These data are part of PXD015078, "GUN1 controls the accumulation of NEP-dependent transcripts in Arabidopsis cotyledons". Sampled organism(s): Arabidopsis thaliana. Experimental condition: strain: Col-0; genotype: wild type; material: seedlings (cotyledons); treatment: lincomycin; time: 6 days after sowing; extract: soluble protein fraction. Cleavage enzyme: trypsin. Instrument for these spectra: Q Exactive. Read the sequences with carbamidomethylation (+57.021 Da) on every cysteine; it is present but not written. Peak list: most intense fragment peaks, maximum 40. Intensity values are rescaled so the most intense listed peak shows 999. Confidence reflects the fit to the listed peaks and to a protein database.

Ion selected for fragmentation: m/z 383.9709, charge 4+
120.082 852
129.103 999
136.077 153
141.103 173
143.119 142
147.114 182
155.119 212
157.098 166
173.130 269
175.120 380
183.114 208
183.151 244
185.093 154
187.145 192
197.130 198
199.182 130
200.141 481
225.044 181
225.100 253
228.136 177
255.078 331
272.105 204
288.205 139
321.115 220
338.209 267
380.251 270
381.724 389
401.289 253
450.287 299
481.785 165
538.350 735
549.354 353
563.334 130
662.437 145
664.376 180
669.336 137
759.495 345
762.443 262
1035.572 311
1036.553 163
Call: NILTETVSHHILR
Confidence in the match: very high, 99%
Lower-ranked matches: none
PTMs: none; Elemental formula: C67H113N21O20; Precursor error: +4.8 ppm; Explained intensity: 29%; Bonds covered: 8 of 12; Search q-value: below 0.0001; Observed mass: 1531.854 Da
Matched peaks:
175.120 y1
200.141 a2
228.136 b2
288.205 y2
338.209 y5^2+
381.724 y6^2+
401.289 y3
481.785 y8^2+
538.350 y4
762.443 y6